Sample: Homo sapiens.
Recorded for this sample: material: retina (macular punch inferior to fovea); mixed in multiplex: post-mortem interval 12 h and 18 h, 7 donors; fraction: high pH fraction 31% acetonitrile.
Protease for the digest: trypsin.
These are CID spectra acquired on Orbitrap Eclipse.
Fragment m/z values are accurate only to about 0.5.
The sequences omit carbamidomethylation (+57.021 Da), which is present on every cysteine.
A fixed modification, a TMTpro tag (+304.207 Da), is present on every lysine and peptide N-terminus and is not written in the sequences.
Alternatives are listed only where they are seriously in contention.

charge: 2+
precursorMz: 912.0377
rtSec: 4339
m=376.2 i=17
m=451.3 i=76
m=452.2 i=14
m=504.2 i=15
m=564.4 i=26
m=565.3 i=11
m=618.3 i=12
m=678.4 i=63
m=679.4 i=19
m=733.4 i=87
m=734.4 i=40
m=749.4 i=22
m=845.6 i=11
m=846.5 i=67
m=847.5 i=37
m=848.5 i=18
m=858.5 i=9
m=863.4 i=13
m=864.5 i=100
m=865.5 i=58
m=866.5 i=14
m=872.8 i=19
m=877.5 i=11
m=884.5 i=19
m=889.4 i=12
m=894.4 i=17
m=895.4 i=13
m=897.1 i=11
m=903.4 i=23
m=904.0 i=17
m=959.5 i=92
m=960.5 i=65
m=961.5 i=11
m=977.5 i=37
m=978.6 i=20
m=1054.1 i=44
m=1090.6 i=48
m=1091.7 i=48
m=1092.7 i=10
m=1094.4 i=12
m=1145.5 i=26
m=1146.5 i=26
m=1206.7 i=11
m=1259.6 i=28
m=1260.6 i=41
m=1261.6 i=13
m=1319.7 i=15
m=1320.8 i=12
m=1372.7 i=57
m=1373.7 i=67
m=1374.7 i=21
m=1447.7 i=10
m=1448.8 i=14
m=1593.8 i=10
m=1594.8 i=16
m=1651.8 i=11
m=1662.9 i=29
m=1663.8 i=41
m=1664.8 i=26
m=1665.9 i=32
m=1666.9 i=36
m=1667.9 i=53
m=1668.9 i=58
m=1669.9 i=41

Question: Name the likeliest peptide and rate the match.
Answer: {"AQNDLIWNIK": 0.99}

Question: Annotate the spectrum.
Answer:
376.2	b1
451.3	y1
452.2	y1 iso1
504.2	b2
564.4	y2
565.3	y2 iso1
618.3	b3
678.4	y3
679.4	y3 iso1
733.4	b4
734.4	b4 iso1
846.5	b5 or y4-18
864.5	y4
865.5	y4 iso1
959.5	b6
960.5	b6 iso1
977.5	y5
978.6	y5 iso1
1090.6	y6
1145.5	b7
1259.6	b8
1319.7	y8
1320.8	y8 iso1
1372.7	b9
1447.7	y9

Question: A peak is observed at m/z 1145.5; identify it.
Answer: The ion b7 accounts for m/z 1145.5: the first 7 residues (AQNDLIW), charge 1+.